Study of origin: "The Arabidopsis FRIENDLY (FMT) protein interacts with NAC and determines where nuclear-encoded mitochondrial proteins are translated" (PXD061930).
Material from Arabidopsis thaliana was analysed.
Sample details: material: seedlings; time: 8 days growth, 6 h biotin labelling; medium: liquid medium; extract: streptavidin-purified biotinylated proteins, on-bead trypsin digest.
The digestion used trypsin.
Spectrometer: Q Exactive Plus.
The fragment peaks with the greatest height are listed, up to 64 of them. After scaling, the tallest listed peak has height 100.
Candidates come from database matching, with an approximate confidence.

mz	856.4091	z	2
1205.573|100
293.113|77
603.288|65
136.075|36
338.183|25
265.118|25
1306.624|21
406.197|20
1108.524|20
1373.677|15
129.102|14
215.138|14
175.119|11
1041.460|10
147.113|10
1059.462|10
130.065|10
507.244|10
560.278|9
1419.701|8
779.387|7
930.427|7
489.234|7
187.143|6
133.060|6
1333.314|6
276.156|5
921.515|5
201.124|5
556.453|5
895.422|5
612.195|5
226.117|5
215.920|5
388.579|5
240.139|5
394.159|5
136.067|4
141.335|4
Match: YEITPPTMSSSEIEK
Estimated probability: 99%
PTMs: none | Calculated mass: 1710.8022 Da | Matched intensity: 73% | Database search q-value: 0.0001 | Source protein: (thale cress) hypothetical protein (At2g41380, A0A178VRY6) | Position in protein: 79-93 | Taxon: Arabidopsis thaliana | Residues the ladder does not order: Y1-E2, P6-M8, S9-I13
Labelled peaks:
1205.573|100 <y(11)>
293.113|77 <b(2)>
603.288|65 <y(11)++>
136.075|36 <immonium Y>
338.183|25 <?>
265.118|25 <a(2)>
1306.624|21 <y(12)>
406.197|20 <b(3)>
1108.524|20 <y(10)>
1373.677|15 <?>
129.102|14 <y(1)-H2O>
215.138|14 <internal IT>
175.119|11 <?>
1041.460|10 <?>
147.113|10 <y(1)>
1059.462|10 <?>
130.065|10 <?>
507.244|10 <b(4)>
560.278|9 <?>
1419.701|8 <y(13)>
779.387|7 <y(7)>
930.427|7 <?>
489.234|7 <b(4)-H2O>
187.143|6 <internal IT-CO>
133.060|6 <?>
1333.314|6 <?>
276.156|5 <y(2)>
921.515|5 <?>
201.124|5 <?>
556.453|5 <?>
895.422|5 <?>
612.195|5 <?>
226.117|5 <?>
215.920|5 <?>
388.579|5 <?>
240.139|5 <?>
394.159|5 <?>
136.067|4 <?>
141.335|4 <?>